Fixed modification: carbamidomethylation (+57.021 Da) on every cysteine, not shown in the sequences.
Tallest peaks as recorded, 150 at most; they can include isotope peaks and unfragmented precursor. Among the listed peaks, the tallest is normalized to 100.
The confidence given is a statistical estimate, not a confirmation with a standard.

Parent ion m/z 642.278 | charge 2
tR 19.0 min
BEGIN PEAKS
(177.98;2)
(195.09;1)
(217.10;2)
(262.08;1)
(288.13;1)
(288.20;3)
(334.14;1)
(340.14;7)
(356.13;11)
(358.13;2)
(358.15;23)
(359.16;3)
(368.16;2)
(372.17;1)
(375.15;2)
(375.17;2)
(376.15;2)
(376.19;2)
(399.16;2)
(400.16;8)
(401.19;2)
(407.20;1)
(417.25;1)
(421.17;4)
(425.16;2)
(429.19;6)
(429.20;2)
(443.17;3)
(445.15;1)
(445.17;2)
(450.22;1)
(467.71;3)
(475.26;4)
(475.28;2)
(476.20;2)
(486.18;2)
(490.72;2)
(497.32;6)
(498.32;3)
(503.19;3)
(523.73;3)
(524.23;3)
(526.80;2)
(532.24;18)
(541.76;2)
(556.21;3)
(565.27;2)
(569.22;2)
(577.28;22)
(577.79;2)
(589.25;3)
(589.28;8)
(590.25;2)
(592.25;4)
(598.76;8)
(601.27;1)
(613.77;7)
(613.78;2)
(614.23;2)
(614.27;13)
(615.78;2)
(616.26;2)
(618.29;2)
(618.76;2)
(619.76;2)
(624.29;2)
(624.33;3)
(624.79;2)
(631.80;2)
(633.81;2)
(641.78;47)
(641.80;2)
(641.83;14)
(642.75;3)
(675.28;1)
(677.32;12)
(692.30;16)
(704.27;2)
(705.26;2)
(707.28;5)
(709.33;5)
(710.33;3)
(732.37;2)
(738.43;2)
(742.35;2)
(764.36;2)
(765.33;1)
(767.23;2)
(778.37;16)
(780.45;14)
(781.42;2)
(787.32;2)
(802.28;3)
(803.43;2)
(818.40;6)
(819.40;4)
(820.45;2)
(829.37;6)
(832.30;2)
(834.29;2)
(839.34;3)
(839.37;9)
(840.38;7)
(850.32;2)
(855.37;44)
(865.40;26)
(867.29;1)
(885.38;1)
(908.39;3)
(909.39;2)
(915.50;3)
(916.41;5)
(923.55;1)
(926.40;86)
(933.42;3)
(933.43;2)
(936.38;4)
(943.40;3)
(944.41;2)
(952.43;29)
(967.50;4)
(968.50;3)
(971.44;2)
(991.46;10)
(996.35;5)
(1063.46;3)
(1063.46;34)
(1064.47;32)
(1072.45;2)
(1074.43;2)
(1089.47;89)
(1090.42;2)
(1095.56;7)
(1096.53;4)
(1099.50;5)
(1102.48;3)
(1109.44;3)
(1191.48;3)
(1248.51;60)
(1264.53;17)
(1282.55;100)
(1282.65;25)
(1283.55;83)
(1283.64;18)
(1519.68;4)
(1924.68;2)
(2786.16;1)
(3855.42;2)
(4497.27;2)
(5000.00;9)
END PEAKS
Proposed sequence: GHYAYDCEIR
ID confidence: 0.99
Mods: only the fixed ones | Elemental formula: C55H78N16O18S | Monoisotopic mass: 1282.5401 Da | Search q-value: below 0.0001 | Observed mass: 1282.541 Da | Residues the ladder does not order: none
Fragment annotation: 288.20: y2, 417.25: y3, 577.28: y4, 692.30: y5, 855.37: y6, 926.40: y7, 1089.47: y8, 613.77: y9(2+), 195.09: b2, 358.15: b3, 429.19: b4, 592.25: b5, 707.28: b6, 996.35: b8, 1109.44: b9, 675.28: y5-NH3, 908.39: y7-H2O, 1072.45: y8-NH3, 340.14: b3-H2O, 401.19: a4, 1283.55: precursor, 372.17: internal HYA, 909.39: y7-H2O 13C

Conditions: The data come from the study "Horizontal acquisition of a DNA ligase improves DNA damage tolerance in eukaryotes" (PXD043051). Species of origin: Adineta vaga. Sample conditions: material: whole animal soluble protein extract. enzyme=trypsin. The mass spectrometer was timsTOF Pro.